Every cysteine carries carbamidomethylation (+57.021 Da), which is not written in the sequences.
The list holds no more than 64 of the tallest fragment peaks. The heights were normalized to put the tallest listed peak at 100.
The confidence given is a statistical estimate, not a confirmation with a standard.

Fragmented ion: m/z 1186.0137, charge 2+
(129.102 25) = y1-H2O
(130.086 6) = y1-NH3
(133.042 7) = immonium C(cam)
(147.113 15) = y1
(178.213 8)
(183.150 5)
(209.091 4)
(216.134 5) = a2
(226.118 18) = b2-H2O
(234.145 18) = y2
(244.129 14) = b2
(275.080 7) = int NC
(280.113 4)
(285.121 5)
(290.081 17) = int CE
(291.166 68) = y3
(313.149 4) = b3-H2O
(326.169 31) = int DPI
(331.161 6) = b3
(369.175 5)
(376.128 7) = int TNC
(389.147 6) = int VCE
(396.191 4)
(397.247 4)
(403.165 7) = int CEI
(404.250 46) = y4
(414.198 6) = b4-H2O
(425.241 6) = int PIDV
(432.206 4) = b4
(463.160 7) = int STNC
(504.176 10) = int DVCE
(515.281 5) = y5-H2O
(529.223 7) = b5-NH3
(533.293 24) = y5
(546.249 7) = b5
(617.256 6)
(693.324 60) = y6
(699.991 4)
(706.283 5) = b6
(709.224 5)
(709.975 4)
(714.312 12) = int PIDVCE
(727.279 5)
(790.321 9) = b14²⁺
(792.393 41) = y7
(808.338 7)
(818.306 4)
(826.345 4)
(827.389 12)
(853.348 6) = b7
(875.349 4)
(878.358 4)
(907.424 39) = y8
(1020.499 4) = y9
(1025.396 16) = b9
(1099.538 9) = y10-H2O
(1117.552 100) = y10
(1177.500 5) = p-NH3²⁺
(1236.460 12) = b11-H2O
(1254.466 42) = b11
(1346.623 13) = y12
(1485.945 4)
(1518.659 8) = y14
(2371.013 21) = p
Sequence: DKSTNCFGDNDPIDVCEIGSK (0.99)
Formula: C96H151N27O39S2 | Calculated monoisotopic mass: 2370.0104 Da | Precursor mass error: +1.0 ppm | Matched intensity: 89% | Bond coverage: 17 of 20 | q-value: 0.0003

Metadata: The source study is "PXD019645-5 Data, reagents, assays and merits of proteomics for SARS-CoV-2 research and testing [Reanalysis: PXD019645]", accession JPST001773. Peptides were produced with trypsin as the protease. The data come from Orbitrap Fusion Lumos.